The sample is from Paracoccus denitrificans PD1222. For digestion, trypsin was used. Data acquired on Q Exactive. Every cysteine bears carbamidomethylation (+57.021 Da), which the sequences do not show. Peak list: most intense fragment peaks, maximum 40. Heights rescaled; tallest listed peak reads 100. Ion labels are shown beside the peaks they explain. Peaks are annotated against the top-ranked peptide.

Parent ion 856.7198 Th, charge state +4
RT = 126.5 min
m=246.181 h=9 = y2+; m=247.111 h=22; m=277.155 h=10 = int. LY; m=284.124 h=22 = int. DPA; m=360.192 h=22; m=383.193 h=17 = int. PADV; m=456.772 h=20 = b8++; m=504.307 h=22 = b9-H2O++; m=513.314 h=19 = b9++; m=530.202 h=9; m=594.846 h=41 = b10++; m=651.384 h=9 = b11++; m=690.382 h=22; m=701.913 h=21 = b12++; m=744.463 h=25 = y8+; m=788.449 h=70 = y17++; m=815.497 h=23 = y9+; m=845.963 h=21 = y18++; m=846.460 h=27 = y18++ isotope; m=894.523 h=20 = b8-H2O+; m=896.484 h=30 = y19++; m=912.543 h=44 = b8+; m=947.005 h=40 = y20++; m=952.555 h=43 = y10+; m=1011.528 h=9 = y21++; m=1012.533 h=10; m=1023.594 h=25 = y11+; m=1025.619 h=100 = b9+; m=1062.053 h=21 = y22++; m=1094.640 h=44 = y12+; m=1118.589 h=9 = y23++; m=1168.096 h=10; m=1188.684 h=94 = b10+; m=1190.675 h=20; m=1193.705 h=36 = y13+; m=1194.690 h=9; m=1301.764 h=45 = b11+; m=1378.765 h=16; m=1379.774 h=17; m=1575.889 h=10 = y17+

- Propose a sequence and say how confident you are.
  VTLRPLMTLYLTETTDPADVVAAHAGGIISAVK (99%)

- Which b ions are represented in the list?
  b8, b9, b10, b11 and b12.

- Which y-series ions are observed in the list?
  y2, y8, y9, y10, y11, y12, y13, y17, y18, y19, y20, y21, y22 and y23.